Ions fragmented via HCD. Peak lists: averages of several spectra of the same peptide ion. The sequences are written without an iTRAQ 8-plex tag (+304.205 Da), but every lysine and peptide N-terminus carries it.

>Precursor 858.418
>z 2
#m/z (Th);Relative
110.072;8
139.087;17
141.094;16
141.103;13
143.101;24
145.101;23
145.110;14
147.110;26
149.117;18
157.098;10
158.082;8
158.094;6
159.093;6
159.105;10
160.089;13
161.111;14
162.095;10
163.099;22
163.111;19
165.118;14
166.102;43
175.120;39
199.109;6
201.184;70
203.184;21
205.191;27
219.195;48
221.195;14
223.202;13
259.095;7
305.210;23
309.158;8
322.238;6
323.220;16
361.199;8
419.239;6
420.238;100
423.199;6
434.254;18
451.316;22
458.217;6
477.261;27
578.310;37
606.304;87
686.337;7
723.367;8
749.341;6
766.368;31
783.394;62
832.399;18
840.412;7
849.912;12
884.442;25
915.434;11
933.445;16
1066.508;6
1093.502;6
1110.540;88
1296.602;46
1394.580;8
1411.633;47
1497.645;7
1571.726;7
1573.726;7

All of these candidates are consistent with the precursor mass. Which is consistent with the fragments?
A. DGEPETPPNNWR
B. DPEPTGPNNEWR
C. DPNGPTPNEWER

A = DGEPETPPNNWR. b and y ions matched to peaks: 12 for A, 4 for B and 3 for C.

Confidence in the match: 0.99
Ions assigned: 420.238 (b1) | 1110.540 (y9) | 606.304 (b3) | 783.394 (y6) | 1296.602 (y11) | 175.120 (y1) | 578.310 (a3) | 766.368 (y6-NH3) | 477.261 (b2) | 884.442 (y7) | 305.210 (intact tag) | 832.399 (b5) | 933.445 (b6) | 849.912 (precursor-NH3^2) | 915.434 (b6-H2O) | 309.158 (int PPN) | 361.199 (y2) | 686.337 (y5) | 1093.502 (y9-NH3) | 158.094 (y1-NH3) | 423.199 (int PPNN) | 159.093 (imm W) | 199.109 (int TP) | 458.217 (y3-NH3)